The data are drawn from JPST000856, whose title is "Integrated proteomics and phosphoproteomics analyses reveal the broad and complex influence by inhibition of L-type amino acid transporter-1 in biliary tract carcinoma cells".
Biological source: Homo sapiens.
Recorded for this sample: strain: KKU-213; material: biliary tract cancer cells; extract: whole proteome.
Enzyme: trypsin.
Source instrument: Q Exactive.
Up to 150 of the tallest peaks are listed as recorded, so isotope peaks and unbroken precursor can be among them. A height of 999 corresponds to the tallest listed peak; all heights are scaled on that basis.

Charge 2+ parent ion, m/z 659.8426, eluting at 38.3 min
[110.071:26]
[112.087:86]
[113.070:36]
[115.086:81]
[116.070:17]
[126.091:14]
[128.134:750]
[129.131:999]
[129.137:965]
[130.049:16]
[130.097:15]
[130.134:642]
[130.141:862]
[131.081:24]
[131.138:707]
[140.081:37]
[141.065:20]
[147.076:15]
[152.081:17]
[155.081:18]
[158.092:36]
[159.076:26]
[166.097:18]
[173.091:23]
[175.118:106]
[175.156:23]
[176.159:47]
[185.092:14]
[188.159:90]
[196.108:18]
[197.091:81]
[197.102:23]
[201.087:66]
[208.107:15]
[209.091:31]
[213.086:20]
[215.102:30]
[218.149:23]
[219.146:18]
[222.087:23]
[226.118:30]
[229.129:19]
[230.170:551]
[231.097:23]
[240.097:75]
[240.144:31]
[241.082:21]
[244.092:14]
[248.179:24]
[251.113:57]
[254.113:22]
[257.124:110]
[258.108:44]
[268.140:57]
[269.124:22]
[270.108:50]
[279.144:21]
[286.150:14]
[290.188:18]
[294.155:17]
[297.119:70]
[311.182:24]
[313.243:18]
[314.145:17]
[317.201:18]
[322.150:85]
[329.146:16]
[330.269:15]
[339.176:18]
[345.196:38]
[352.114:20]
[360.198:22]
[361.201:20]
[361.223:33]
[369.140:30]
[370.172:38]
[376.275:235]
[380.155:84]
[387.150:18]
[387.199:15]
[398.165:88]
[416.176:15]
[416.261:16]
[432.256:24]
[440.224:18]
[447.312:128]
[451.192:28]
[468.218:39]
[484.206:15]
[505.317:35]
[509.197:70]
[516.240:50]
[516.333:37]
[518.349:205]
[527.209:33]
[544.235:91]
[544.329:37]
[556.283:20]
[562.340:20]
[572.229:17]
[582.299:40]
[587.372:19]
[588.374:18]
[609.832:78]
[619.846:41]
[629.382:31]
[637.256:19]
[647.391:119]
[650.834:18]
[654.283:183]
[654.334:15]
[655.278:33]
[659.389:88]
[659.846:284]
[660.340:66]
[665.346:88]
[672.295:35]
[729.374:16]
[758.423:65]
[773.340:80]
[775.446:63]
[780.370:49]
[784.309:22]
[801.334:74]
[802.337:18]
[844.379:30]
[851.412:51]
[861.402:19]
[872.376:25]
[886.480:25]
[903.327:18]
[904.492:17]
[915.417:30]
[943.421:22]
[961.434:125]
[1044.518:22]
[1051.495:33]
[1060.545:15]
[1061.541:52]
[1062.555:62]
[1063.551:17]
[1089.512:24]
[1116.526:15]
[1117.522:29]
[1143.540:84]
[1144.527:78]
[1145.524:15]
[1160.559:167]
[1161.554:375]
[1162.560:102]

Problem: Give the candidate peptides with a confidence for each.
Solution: AEQSQQEAAK[+229.1629]
Assignment confidence: probable, 95%

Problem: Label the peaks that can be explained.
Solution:
376.275	y(1)
447.312	y(2)
518.349	y(3)
647.391	y(4)
775.446	y(5)
201.087	b(2)
329.146	b(3)
416.176	b(4)
544.235	b(5)
672.295	b(6)
801.334	b(7)
872.376	b(8)
629.382	y(4)-H2O
758.423	y(5)-NH3
886.480	y(6)-NH3
398.165	b(4)-H2O
527.209	b(5)-NH3
654.283	b(6)-H2O
784.309	b(7)-NH3
173.091	a(2)
516.240	a(5)
773.340	a(7)
844.379	a(8)
650.834	precursor-H2O++
659.846	precursor++
230.170	cleaved tag
128.134	tag reporter
129.131	tag reporter
129.137	tag reporter
130.134	tag reporter
130.141	tag reporter
131.138	tag reporter
802.337	b(7) iso1

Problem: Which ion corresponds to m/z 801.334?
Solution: The ion b(7) gives the peak at m/z 801.334; it corresponds to the first 7 residues (AEQSQQE), charge 1+.

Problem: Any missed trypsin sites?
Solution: No missed cleavages.